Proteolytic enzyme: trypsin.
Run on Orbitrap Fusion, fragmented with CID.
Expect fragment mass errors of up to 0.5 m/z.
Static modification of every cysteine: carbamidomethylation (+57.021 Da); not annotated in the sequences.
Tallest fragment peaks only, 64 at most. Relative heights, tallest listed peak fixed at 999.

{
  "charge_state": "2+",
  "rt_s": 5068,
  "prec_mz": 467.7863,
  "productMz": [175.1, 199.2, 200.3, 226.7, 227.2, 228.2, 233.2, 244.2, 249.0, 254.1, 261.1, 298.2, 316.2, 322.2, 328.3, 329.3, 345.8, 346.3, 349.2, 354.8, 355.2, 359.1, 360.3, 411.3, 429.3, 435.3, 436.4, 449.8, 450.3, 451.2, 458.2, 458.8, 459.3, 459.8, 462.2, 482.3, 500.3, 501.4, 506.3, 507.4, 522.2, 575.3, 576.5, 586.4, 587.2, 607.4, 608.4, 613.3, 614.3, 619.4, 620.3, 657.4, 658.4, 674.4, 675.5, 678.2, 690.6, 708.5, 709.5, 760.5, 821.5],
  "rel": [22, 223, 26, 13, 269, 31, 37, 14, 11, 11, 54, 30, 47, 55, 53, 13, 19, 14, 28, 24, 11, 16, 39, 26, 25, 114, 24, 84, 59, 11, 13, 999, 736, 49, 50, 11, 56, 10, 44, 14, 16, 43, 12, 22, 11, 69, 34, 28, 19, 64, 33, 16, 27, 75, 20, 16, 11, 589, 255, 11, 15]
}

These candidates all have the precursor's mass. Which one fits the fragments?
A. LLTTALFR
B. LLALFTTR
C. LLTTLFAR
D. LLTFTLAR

A. Totals of matched b and y ions: 16 for A, 8 for B, 12 for C and 11 for D.

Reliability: 99%
Peak assignments:
458.8: precursor-H2O++
708.5: y(6)
227.2: b(2)
709.5: y(6) isotope
199.2: a(2)
435.3: y(3)
607.4: y(5)
500.3: b(5)
322.2: y(2)
328.3: b(3)
506.3: y(4)
608.4: y(5) isotope
613.3: b(6)
429.3: b(4)
354.8: y(6)++
436.4: y(3) isotope
175.1: y(1)
507.4: y(4) isotope
501.4: b(5) isotope